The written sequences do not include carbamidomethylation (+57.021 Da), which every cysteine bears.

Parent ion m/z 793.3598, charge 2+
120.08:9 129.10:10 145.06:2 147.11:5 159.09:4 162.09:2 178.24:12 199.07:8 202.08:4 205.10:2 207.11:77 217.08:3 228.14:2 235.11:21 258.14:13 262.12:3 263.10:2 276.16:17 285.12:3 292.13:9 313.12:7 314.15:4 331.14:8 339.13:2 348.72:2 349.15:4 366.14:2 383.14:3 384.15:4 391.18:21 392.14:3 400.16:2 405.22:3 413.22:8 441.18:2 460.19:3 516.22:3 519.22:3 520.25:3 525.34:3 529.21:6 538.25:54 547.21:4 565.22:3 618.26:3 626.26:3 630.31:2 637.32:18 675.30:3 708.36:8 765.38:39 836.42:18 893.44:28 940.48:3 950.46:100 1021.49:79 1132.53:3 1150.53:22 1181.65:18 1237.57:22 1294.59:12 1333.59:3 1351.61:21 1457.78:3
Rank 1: SFGGSEAGGAGAVFDEK
Reliability: 99%
Modifications: none | Molecular formula: C68H100N18O26 | Calculated mass: 1584.7056 Da | Error: -0.4 ppm | Bond coverage: 15 of 16 | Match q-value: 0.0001 | Residues the ladder does not order: S1-F2
Identified fragments: [(147.11, "y1"), (276.16, "y2"), (391.18, "y3"), (538.25, "y4"), (637.32, "y5"), (708.36, "y6"), (765.38, "y7"), (836.42, "y8"), (893.44, "y9"), (950.46, "y10"), (1021.49, "y11"), (1150.53, "y12"), (1237.57, "y13"), (1294.59, "y14"), (1351.61, "y15"), (235.11, "b2"), (292.13, "b3"), (349.15, "b4"), (565.22, "b6"), (129.10, "y1-H2O"), (258.14, "y2-H2O"), (1132.53, "y12-H2O"), (1333.59, "y15-H2O"), (331.14, "b4-H2O"), (547.21, "b6-H2O"), (207.11, "a2"), (145.06, "int GS"), (199.07, "int SE-H2O"), (202.08, "int GGS"), (205.10, "int FG"), (217.08, "int SE"), (228.14, "int GAV"), (262.12, "int FGG"), (263.10, "int FD"), (392.14, "int FDE"), (120.08, "Imm-F")]

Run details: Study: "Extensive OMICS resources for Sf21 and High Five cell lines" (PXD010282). The study's record names Spodoptera frugiperda and Trichoplusia ni. Experimental condition: strain: High Five; material: cells; extract: tryptic peptides, high pH reversed-phase prefractionated; method: MaxQuant Andromeda peak list, HCD FTMS. For digestion, trypsin was used. Note that fragments of known charge are reported as if singly charged.